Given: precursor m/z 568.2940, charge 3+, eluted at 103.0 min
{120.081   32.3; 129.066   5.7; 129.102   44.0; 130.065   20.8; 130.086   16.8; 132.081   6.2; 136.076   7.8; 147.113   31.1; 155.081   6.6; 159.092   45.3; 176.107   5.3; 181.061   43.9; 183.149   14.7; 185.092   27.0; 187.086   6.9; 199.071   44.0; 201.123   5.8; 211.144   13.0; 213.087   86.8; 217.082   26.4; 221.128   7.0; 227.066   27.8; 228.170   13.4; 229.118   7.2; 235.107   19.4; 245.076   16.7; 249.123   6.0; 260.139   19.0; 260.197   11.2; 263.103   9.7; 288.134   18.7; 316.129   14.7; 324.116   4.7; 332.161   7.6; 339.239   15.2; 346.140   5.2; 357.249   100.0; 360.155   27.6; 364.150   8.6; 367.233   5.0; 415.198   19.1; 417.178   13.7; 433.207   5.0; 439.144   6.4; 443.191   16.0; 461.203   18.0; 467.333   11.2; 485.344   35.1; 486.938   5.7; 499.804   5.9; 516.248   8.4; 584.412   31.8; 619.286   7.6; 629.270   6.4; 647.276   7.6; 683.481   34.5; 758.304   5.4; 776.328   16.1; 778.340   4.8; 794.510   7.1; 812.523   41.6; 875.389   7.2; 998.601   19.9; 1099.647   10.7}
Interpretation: EDPDFTWEVVKPLK
Confidence in the match: 0.99
Modifications: none | Molecular formula: C80H119N17O24 | Bond coverage: 10 of 13 | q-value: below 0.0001 | Order not shown by the fragments: E1-D2, P3-F5
Ions assigned: y1 147.113, y2 260.197, y3 357.249, y4 485.344, y5 584.412, y6 683.481, y7 812.523, y8 998.601, y8²⁺ 499.804, y9 1099.647, y12³⁺ 486.938, b2 245.076, y1-H2O 129.102, y1-NH3 130.086, y3-H2O 339.239, y4-H2O 467.333, y7-H2O 794.510, b2-H2O 227.066, b3-H2O 324.116, b4-H2O 439.144, a2 217.082, int. PL-CO 183.149, int. DP-CO 185.092, int. EV-CO 201.123, int. PL 211.144, int. DP 213.087, int. FT-CO 221.128, int. VK 228.170, int. EV 229.118, int. DF-CO 235.107, int. FT 249.123, int. TW-CO 260.139, int. DF 263.103, int. TW 288.134, int. WE 316.129, int. DFT-H2O 346.140, int. PDF 360.155, int. DFT 364.150, int. WEV 415.198, int. TWE 417.178, int. PDFT 461.203, int. TWEV 516.248, int. PDFTWE 776.328, F immonium 120.081, W immonium 159.092

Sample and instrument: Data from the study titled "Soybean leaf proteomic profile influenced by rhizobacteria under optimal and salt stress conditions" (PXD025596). Sample from Glycine max. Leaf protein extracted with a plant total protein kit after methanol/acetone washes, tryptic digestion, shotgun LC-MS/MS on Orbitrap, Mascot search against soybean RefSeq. The sample: material: leaf; setting: growth chamber, vermiculite; time: 28 days after planting. Cleaved with trypsin. Recorded on Q Exactive HF.